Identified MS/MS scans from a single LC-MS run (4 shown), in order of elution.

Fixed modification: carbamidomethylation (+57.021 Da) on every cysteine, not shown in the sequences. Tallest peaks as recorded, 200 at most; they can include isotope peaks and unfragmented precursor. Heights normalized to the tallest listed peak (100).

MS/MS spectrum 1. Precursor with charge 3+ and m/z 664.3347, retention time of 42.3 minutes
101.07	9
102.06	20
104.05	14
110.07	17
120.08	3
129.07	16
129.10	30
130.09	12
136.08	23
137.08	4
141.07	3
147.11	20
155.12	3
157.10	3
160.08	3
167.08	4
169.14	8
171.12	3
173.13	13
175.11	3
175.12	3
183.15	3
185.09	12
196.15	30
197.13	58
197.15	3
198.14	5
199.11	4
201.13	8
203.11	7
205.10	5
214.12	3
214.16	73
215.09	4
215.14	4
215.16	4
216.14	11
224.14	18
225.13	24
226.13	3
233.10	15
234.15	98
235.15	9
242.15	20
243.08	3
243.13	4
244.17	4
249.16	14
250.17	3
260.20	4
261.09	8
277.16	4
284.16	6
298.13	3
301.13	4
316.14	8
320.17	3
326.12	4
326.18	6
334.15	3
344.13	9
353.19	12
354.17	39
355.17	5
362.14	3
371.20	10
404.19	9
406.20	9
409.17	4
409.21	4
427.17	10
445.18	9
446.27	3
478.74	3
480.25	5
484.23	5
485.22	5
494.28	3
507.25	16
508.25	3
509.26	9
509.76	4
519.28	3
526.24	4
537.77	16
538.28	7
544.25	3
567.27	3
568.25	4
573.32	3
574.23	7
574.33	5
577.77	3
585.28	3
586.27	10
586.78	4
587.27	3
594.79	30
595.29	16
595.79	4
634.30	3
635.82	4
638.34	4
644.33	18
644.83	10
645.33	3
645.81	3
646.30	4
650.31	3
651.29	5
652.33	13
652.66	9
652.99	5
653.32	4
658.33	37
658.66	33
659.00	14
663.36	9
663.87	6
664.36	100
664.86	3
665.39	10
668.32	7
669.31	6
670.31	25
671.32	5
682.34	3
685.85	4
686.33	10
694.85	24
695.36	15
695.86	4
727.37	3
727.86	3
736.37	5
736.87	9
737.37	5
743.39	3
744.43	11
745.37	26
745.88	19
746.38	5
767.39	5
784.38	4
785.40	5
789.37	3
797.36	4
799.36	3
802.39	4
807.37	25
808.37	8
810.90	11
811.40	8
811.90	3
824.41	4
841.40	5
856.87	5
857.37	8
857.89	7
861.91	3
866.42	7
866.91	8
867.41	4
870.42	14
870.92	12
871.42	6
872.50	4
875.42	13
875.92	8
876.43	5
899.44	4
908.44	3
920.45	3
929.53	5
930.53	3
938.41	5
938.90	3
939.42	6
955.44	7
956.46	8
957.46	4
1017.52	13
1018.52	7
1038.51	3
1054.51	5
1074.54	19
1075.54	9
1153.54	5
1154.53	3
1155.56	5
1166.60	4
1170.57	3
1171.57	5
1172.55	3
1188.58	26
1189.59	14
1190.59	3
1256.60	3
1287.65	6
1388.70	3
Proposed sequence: QIEMTTVNGPIHYTGDSK - near certain, 99%
Elemental formula: C85H135N23O30S
Matched intensity: 66%
Observed mass: 1989.982 Da
Fragment annotation: a1 at 101.07 | E immonium at 102.06 | M immonium at 104.05 | H immonium at 110.07 | y1-H2O at 129.10 | y1-NH3 at 130.09 | Y immonium at 136.08 | Y immonium 13C at 137.08 | y1 at 147.11 | internal TV-CO at 173.13 | internal TT-CO at 175.11 | internal TT-H2O at 185.09 | internal TV at 201.13 | internal TT at 203.11 | internal MT-CO at 205.10 | internal VN at 214.12 | a2 at 214.16 | internal MT-H2O at 215.09 | a2 13C at 215.16 | y2-H2O at 216.14 | b2-H2O at 224.14 | b2-NH3 at 225.13 | b2-NH3 13C at 226.13 | internal MT at 233.10 | y2 at 234.15 | y2 13C at 235.15 | b2 at 242.15 | internal EM-H2O at 243.08 | internal EM at 261.09 | internal HY at 301.13 | internal MTT-H2O at 316.14 | internal MTT at 334.15 | internal EMT-H2O at 344.13 | b3-H2O at 353.19 | b3-NH3 at 354.17 | b3-NH3 13C at 355.17 | internal EMT at 362.14 | b3 at 371.20 | y7++ at 404.19 | y4 at 406.20 | b4-H2O at 484.23 | y5 at 507.25 | y5 13C at 508.25 | y9++ at 509.26 | y9++ 13C at 509.76 | y10++ at 537.77 | y10++ 13C at 538.28 | b5-H2O at 585.28 | y11++ at 594.79 | y11++ 13C at 595.29 | y11++ 13C2 at 595.79 | y12-NH3++ at 635.82 | y12++ at 644.33 | y12++ 13C at 644.83 | y12++ 13C2 at 645.33 | precursor-H2O+++ at 658.33 | precursor-H2O+++ 13C at 658.66 | precursor-H2O+++ 13C2 at 659.00 | y6 at 670.31 | y6 13C at 671.32 | y13-H2O++ at 685.85 | b6-H2O at 686.33 | y13++ at 694.85 | y13++ 13C at 695.36 | y13++ 13C2 at 695.86 | y14-H2O++ at 736.37 | y14-NH3++ at 736.87 | y14-NH3++ 13C at 737.37 | y14++ at 745.37 | y14++ 13C at 745.88 | y14++ 13C2 at 746.38 | b7-H2O at 785.40 | y7-H2O at 789.37 | y7 at 807.37 | y7 13C at 808.37 | y15++ at 810.90 | y15++ 13C at 811.40 | y15++ 13C2 at 811.90 | y16-H2O++ at 866.42 | y16-NH3++ at 866.91 | y16-NH3++ 13C at 867.41 | b16-H2O++ at 870.42 | b16-H2O++ 13C at 870.92 | b16-H2O++ 13C2 at 871.42 | y16++ at 875.42 | y16++ 13C at 875.92 | y16++ 13C2 at 876.43 | b8-H2O at 899.44 | b9-H2O at 956.46 | b9-H2O 13C at 957.46 | y9 at 1017.52 | y9 13C at 1018.52 | y10 at 1074.54 | y10 13C at 1075.54 | b11-H2O at 1166.60 | y11-H2O at 1170.57 | y11-NH3 at 1171.57 | y11 at 1188.58 | y11 13C at 1189.59 | y11 13C2 at 1190.59 | y12 at 1287.65 | y13 at 1388.70

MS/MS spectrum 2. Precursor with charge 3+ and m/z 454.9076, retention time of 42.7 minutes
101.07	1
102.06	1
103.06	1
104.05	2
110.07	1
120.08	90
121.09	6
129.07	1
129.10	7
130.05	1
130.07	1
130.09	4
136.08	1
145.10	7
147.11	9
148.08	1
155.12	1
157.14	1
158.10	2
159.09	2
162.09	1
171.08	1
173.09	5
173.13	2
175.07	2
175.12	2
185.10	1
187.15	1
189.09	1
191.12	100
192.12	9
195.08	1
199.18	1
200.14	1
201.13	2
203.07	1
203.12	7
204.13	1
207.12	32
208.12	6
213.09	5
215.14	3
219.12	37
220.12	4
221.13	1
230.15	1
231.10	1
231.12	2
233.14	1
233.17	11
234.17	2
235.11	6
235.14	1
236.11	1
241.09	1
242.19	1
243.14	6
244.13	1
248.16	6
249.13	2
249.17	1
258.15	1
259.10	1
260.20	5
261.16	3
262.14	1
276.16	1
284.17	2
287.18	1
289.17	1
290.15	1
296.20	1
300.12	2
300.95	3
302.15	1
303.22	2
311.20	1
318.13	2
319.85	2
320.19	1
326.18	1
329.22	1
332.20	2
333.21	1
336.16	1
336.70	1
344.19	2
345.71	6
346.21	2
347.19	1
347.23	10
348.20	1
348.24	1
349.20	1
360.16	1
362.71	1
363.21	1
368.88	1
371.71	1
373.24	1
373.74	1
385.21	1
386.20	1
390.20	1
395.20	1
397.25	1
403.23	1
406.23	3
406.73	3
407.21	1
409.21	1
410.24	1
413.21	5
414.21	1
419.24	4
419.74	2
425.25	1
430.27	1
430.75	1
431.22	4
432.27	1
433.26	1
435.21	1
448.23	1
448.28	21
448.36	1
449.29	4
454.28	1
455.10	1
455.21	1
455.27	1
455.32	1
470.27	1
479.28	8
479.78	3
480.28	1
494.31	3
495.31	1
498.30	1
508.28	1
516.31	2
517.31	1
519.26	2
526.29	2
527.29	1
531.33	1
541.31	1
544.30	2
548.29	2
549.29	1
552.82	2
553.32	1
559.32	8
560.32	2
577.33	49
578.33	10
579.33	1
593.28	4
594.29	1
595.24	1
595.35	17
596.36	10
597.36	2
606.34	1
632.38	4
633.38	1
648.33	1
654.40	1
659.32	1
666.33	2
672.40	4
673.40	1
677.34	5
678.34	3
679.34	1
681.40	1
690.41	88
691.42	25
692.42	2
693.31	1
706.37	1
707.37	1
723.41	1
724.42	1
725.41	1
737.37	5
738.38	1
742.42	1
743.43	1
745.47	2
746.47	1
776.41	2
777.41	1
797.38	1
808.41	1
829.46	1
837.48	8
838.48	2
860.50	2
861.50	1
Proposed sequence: EEFPDLTVEKR - near certain, 99%
Elemental formula: C60H95N15O21
Matched intensity: 17%
Protein: RNA helicase transcriptional accessory protein (tex, A0A1D2LP95)
Position in protein: 423-433
Observed mass: 1361.701 Da
Fragment annotation: a1 at 102.06 | F immonium at 120.08 | F immonium 13C at 121.09 | y1 at 175.12 | a2 at 231.10 | b2-H2O at 241.09 | b2 at 259.10 | y2 at 303.22 | y8+++ at 319.85 | y8+++ 13C at 320.19 | y9+++ at 368.88 | y6++ at 373.24 | y6++ 13C at 373.74 | y7++ at 430.75 | y3 at 432.27 | y8-H2O++ at 470.27 | y8++ at 479.28 | y8++ 13C at 479.78 | y8++ 13C2 at 480.28 | y4 at 531.33 | y9-NH3++ at 544.30 | y9++ at 552.82 | y9++ 13C at 553.32 | y5 at 632.38 | y5 13C at 633.38 | y6 at 745.47 | y6 13C at 746.47 | y7 at 860.50 | y7 13C at 861.50
Likely interfering peptide: AFIETSLK (2+), giving y1 at 147.11 | b2 at 219.12 | y2 at 260.20 | b3 at 332.20 | y3 at 347.23 | y4 at 448.28 | y5 at 577.33 | y6 at 690.41 | y7 at 837.48

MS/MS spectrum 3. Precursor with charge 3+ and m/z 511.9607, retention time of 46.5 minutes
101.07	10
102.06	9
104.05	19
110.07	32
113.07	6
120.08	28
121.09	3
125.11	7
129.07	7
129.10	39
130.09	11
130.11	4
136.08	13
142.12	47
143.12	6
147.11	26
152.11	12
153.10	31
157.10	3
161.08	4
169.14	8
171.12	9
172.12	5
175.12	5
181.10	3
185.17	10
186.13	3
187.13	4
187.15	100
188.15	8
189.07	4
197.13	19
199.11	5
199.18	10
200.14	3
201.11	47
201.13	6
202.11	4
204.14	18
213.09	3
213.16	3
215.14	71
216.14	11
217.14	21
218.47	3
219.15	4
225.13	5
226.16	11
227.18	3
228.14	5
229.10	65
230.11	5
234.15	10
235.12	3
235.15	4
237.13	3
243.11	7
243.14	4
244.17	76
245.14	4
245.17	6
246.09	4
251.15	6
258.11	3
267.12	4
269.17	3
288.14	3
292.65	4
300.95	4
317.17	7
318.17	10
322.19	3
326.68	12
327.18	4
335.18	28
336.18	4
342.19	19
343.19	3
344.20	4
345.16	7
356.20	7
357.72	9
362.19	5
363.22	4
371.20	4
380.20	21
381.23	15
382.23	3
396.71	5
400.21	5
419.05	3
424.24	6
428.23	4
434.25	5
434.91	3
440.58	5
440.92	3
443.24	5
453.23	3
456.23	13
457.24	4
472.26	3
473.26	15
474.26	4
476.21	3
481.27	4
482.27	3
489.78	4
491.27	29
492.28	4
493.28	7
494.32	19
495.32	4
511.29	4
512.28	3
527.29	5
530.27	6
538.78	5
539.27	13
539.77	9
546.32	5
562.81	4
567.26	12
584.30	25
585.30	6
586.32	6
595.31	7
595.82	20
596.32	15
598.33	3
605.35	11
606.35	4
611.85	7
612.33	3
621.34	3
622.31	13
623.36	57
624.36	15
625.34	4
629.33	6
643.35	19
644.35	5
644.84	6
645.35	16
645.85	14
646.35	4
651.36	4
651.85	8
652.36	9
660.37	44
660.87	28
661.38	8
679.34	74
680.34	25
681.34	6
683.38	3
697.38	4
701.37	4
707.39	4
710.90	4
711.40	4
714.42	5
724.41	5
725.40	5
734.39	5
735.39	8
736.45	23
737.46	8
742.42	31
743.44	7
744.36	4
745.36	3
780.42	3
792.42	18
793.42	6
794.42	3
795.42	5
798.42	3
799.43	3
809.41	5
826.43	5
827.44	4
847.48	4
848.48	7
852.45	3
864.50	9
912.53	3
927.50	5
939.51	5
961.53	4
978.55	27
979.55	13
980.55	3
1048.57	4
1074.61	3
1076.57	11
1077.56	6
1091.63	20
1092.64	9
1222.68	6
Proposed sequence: ITPMINQIELHPK - near certain, 99%
Elemental formula: C69H116N18O19S
Matched intensity: 45%
Protein: Aldo/keto reductase (CNY62_03035, A0A1D2L5Q5)
Position in protein: 155-167
Observed mass: 1532.860 Da
Fragment annotation: Q immonium at 101.07 | E immonium at 102.06 | M immonium at 104.05 | H immonium at 110.07 | y1-H2O at 129.10 | y1-NH3 at 130.09 | y1-H2O 13C at 130.11 | y1 at 147.11 | a2 at 187.15 | a2 13C at 188.15 | b2-H2O at 197.13 | b2 at 215.14 | y2-H2O at 226.16 | y2 at 244.17 | y2 13C at 245.17 | internal PMI at 342.19 | internal PMI 13C at 343.19 | internal INQ at 356.20 | internal ELH-H2O at 362.19 | internal QIE at 371.20 | internal ELH at 380.20 | y3 at 381.23 | y3 13C at 382.23 | y7-NH3++ at 424.24 | y11+++ at 440.58 | y11+++ 13C at 440.92 | b4 at 443.24 | internal PMIN at 456.23 | internal PMIN 13C at 457.24 | y8-NH3++ at 481.27 | y8++ at 489.78 | internal IELH at 493.28 | y4 at 494.32 | y4 13C at 495.32 | y9++ at 546.32 | internal PMINQ at 584.30 | internal PMINQ 13C at 585.30 | y5-H2O at 605.35 | y5-H2O 13C at 606.35 | y10++ at 611.85 | y5 at 623.36 | y5 13C at 624.36 | y11-NH3++ at 651.85 | b6-H2O at 652.36 | y11++ at 660.37 | y11++ 13C at 660.87 | y11++ 13C2 at 661.38 | internal PMINQI at 697.38 | y12++ at 710.90 | y6 at 736.45 | y6 13C at 737.46 | b7-H2O at 780.42 | b7 at 798.42 | b7 13C at 799.43 | y7-NH3 at 847.48 | y7 at 864.50 | y8-NH3 at 961.53 | y8 at 978.55 | y8 13C at 979.55 | y8 13C2 at 980.55 | y9-NH3 at 1074.61 | y9 at 1091.63 | y9 13C at 1092.64 | y10 at 1222.68

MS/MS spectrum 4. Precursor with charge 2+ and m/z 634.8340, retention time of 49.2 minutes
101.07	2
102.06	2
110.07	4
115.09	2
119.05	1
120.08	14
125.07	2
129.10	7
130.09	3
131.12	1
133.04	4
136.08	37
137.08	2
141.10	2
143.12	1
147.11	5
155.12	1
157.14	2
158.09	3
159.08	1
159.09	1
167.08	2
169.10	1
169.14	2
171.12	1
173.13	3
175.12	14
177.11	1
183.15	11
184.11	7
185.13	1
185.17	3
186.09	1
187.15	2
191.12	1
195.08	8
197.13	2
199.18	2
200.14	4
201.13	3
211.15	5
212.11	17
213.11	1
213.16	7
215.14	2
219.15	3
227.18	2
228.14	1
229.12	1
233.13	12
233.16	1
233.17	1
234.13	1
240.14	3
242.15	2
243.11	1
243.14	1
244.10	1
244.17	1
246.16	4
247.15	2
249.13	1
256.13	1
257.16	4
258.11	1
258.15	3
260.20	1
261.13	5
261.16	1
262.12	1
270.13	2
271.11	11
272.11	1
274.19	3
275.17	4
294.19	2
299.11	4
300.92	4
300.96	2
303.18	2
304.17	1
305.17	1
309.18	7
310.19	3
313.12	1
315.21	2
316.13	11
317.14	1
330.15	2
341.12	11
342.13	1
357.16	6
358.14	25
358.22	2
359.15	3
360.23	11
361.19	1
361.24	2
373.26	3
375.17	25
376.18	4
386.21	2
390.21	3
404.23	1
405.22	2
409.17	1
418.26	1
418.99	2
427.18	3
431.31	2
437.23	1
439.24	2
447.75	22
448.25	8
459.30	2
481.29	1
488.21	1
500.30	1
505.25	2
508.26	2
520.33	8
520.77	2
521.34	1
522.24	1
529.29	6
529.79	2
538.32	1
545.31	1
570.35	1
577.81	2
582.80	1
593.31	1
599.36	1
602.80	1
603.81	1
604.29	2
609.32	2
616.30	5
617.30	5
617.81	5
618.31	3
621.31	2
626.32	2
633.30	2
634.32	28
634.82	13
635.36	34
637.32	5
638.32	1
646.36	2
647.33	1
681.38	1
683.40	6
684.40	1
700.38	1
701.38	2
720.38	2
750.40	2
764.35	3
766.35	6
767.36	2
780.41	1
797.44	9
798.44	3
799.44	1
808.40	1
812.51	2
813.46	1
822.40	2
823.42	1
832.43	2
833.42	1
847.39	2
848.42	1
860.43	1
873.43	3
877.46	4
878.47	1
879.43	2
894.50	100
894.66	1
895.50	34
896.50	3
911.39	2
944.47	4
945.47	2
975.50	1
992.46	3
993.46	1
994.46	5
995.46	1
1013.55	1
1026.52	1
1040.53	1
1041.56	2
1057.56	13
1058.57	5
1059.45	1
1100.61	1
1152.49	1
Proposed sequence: NPYPNYFVVR - near certain, 99%
Elemental formula: C61H85N15O15
Matched intensity: 51%
Protein: Lipoprotein (metQ, A0A1D2KXD6)
Position in protein: 225-234
Observed mass: 1267.653 Da
Fragment annotation: F immonium at 120.08 | Y immonium at 136.08 | Y immonium 13C at 137.08 | y1-NH3 at 158.09 | y1 at 175.12 | a2 at 184.11 | b2-NH3 at 195.08 | b2 at 212.11 | b2 13C at 213.11 | internal FV-CO at 219.15 | internal PY-CO at 233.13 | internal PY-CO 13C at 234.13 | internal FV at 247.15 | y2-NH3 at 257.16 | internal PY at 261.13 | y2 at 274.19 | b3-H2O at 357.16 | b3-NH3 at 358.14 | b3-NH3 13C at 359.15 | y3 at 373.26 | b3 at 375.17 | b3 13C at 376.18 | y7-NH3++ at 439.24 | y7++ at 447.75 | y7++ 13C at 448.25 | y4 at 520.33 | y8-NH3++ at 520.77 | y4 13C at 521.34 | internal PNYF at 522.24 | y8++ at 529.29 | y8++ 13C at 529.79 | y9++ at 577.81 | internal PNYFV at 621.31 | precursor-NH3++ at 626.32 | y5 at 683.40 | y5 13C at 684.40 | y6-NH3 at 780.41 | y6 at 797.44 | y6 13C at 798.44 | y6 13C2 at 799.44 | y7-NH3 at 877.46 | y7-NH3 13C at 878.47 | y7 at 894.50 | y7 13C at 895.50 | y7 13C2 at 896.50 | y8-NH3 at 1040.53 | y8 at 1057.56 | y8 13C at 1058.57

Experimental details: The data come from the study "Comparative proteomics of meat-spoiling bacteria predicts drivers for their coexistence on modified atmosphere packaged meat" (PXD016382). Sample details: material: bacterial cells; medium: meat simulation medium; time: exponential growth phase. The sample was digested using trypsin. Fragment spectra were generated by HCD and measured on Q Exactive HF-X.